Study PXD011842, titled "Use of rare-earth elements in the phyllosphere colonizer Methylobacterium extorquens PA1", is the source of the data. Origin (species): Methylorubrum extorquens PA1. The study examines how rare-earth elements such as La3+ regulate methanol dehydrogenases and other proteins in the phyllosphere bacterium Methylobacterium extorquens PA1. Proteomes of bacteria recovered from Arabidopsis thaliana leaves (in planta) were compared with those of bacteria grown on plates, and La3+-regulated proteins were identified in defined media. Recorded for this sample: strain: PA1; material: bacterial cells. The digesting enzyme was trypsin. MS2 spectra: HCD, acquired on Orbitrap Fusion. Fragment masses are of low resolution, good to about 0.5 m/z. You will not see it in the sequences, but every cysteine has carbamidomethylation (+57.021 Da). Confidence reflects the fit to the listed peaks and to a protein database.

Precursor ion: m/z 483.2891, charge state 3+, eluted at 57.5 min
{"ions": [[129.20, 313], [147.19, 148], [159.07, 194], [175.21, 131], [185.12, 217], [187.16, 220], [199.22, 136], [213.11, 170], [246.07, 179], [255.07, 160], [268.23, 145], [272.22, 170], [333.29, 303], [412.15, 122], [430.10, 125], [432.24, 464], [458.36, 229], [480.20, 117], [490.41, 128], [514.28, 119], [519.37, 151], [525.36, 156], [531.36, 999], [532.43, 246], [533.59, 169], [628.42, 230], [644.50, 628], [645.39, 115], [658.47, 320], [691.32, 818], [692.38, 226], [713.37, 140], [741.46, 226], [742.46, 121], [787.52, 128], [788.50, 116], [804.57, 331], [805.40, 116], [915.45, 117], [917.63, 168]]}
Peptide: KYAGVGDIIVVSVK
Estimated confidence: 0.99
Runners-up: n/a
PTMs: none | Chemical formula: C67H114N16O19 | Precursor mass error: +0.6 ppm | Matched intensity: 56% | Bond coverage: 8 of 13 | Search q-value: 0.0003 | Neutral mass: 1446.845 Da
Annotation:
* 129.20 = y(1)-H2O+
* 147.19 = y(1)+
* 246.07 = y(2)+
* 333.29 = y(3)+
* 432.24 = y(4)+
* 519.37 = b(5)+
* 531.36 = y(5)+
* 532.43 = y(5)+ isotope
* 644.50 = y(6)+
* 645.39 = y(6)+ isotope
* 691.32 = b(7)+
* 692.38 = b(7)+ isotope
* 804.57 = b(8)+
* 805.40 = b(8)+ isotope
* 917.63 = b(9)+